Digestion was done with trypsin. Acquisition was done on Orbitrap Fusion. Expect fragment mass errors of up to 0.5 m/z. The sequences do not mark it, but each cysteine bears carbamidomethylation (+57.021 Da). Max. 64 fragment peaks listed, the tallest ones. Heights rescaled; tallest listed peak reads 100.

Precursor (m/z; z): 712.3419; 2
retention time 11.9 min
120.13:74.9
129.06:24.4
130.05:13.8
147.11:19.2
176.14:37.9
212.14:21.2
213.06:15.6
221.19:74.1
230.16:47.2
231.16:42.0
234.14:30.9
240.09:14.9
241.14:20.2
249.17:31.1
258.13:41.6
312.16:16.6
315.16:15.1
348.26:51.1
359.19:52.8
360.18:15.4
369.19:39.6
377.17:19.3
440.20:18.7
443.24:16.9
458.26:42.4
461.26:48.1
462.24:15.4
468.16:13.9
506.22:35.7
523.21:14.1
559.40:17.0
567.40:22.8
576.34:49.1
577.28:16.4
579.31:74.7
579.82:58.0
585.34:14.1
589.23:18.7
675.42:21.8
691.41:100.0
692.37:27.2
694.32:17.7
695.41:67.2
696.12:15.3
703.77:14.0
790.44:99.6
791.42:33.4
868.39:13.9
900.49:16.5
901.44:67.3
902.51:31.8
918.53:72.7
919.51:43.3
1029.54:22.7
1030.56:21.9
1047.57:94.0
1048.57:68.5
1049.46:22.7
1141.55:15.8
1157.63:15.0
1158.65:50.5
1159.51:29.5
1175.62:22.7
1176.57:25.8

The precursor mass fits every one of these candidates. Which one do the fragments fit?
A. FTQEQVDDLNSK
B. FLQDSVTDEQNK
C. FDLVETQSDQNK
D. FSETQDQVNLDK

Best fit: A
Totals of matched b and y ions: 13 for A, 2 for B, 3 for C and 3 for D.

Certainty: 99%
Interpreted peaks: 147.11 = y1 | 234.14 = y2 | 348.26 = y3 | 461.26 = y4 | 576.34 = y5 | 691.41 = y6 | 790.44 = y7 | 918.53 = y8 | 1047.57 = y9 | 1175.62 = y10 | 249.17 = b2 | 377.17 = b3 | 506.22 = b4 | 129.06 = y1-H2O | 443.24 = y4-H2O | 559.40 = y5-NH3 | 900.49 = y8-H2O | 1029.54 = y9-H2O | 1157.63 = y10-H2O | 359.19 = b3-H2O | 221.19 = a2 | 462.24 = y4 M+1 | 577.28 = y5 M+1 | 692.37 = y6 M+1 | 791.42 = y7 M+1 | 919.51 = y8 M+1 | 1048.57 = y9 M+1